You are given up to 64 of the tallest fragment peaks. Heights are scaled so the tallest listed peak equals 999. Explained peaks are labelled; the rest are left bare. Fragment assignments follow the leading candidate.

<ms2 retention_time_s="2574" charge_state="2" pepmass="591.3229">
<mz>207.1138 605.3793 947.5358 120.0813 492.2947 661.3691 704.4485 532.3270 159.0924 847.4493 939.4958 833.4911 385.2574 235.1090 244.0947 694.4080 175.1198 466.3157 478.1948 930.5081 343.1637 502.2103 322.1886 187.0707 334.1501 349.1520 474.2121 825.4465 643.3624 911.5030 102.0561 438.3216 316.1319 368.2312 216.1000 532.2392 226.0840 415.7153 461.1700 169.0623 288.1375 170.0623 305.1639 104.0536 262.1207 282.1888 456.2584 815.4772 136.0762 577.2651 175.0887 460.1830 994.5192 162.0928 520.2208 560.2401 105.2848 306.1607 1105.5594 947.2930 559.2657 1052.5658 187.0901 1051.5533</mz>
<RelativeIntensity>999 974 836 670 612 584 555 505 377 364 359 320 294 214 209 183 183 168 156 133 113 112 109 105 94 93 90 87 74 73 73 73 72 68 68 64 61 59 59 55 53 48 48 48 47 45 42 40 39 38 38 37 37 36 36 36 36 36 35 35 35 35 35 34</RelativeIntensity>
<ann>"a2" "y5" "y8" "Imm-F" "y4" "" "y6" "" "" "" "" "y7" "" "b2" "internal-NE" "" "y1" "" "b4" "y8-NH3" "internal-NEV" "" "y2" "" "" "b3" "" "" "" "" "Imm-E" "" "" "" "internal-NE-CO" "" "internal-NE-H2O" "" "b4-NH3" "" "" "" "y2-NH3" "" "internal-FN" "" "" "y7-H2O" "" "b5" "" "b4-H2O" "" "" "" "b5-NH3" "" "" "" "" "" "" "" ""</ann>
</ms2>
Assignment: SFNEVLGLFR, 99%
Modified residues: none
Chemical formula: C55H84N14O15
Intensity explained: 59%
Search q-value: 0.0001
Residues whose order the peaks leave open: S1-F2, G7-L8

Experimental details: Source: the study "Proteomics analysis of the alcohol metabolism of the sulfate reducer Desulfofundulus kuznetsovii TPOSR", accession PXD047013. The specimen is from Desulfofundulus sp. TPOSR. Experimental condition: strain: TPOSR (DSM 110707); genome: GCF_011393055.1; material: cells; treatment: lactate (20 mM) as electron donor; time: mid-exponential phase. Proteolysis was carried out with trypsin. Peptides were fragmented with HCD and the spectra were recorded on Orbitrap Exploris 480.